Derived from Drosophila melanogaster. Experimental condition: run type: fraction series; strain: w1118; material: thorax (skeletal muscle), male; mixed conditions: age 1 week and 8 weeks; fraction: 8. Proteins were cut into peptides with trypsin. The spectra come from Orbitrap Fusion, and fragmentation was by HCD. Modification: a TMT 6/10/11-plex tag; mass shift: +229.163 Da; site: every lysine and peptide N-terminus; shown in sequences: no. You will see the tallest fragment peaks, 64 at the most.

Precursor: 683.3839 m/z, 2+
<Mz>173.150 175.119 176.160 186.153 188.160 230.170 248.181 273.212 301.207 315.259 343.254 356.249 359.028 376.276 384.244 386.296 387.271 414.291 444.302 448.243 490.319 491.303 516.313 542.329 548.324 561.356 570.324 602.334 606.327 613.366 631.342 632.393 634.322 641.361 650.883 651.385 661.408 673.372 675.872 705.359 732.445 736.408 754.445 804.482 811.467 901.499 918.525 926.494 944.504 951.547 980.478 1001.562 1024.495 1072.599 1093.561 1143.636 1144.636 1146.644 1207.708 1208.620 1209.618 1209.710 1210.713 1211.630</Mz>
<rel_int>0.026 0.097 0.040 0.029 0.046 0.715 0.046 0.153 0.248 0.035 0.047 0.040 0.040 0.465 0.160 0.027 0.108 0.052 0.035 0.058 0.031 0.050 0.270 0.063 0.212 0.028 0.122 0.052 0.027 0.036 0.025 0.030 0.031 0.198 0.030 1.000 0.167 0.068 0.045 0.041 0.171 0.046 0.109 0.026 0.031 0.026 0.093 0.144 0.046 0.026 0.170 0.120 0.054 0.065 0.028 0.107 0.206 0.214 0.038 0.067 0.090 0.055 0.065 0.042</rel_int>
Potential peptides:
* AM(ox)WALGDK | 99%
Monoisotopic mass: 1364.7528 Da
Matched intensity: 62%
Bonds covered: 7 of 7
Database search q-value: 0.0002
Precursor neutral mass: 1364.753 Da
Stretches of unproven order: none
Fragment assignments:
m/z 376.276: y1 +K
m/z 491.303: y2 +D
m/z 548.324: y3 +G
m/z 661.408: y4 +L
m/z 732.445: y5 +A
m/z 918.525: y6 +W
m/z 301.207: b1 +A
m/z 448.243: b2 +M(ox)
m/z 634.322: b3 +W
m/z 705.359: b4 +A
m/z 901.499: y6-NH3
m/z 1001.562: y7-CH4SO
m/z 384.244: b2-CH4SO
m/z 570.324: b3-CH4SO
m/z 641.361: b4-CH4SO
m/z 754.445: b5-CH4SO
m/z 811.467: b6-CH4SO
m/z 926.494: b7-CH4SO
m/z 273.212: a1
m/z 606.327: a3
m/z 651.385: precursor-CH4SO²⁺
m/z 230.170: cleaved tag